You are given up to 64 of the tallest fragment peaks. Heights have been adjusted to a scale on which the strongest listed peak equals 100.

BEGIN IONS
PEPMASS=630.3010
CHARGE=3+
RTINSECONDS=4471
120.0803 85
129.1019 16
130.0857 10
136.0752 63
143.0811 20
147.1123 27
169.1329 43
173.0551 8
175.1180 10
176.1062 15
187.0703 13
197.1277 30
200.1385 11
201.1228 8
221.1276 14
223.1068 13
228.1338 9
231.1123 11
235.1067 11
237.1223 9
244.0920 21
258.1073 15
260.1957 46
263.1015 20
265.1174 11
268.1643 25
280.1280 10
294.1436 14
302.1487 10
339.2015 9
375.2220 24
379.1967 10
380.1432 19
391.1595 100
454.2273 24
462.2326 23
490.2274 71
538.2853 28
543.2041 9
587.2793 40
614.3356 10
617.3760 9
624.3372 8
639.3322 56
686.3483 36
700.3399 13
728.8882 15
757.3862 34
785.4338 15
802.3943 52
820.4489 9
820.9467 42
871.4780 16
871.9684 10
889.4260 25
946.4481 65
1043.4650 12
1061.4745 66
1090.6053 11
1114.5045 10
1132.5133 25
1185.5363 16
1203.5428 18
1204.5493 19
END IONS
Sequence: FDQVPVAADGSYTYDLK
Match probability: 0.99
Competing matches: none
Mods: none
Monoisotopic mass: 1887.8891 Da
Explained intensity: 83%
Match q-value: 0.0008
Taxon: Nitrososphaera viennensis
Observed mass: 1887.881 Da
Fragment ions: 391.16 -> b3; 120.08 -> immonium F; 490.23 -> b4; 1061.47 -> y9; 946.45 -> y8; 136.08 -> immonium Y; 639.33 -> y5; 802.39 -> y6; 260.20 -> y2; 169.13 -> internal VP-CO; 587.28 -> b5; 686.35 -> b6; 757.39 -> b7; 197.13 -> internal VP; 538.29 -> y4; 147.11 -> y1; 1132.51 -> y10; 268.16 -> internal PVA; 889.43 -> y7; 375.22 -> y3; 454.23 -> internal PVAAD; 462.23 -> a4; 244.09 -> internal DQ; 263.10 -> b2; 143.08 -> internal AA; 1204.55 -> y11 isotope; 380.14 -> internal TYD; 1203.54 -> y11; 129.10 -> y1-H2O; 1185.54 -> y11-H2O; 258.11 -> internal AAD; 187.07 -> internal AD; 700.34 -> y13²⁺; 1043.47 -> y9-H2O; 235.11 -> a2; 200.14 -> internal QV-CO; 265.12 -> internal YT; 1114.50 -> y10-H2O; 130.09 -> y1-NH3; 543.20 -> internal YTYD; 237.12 -> internal YT-CO; 339.20 -> internal PVAA; 228.13 -> internal QV; 173.06 -> internal DG

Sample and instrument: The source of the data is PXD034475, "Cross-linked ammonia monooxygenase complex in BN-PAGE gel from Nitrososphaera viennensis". The sample originates from Nitrososphaera viennensis EN76. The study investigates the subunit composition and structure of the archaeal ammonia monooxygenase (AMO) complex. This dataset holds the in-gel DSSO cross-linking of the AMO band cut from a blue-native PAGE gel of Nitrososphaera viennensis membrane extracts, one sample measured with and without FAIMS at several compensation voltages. Recorded for this sample: strain: EN76; material: membrane protein complex (ammonia monooxygenase band); treatment: DSSO cross-linking; medium: freshwater medium with ammonium chloride and pyruvate, continuous culture; extract: DDM membrane extract, BN-PAGE band 7. The proteins had been digested by trypsin. The measurements used Q Exactive HF as the mass spectrometer and HCD for fragmentation.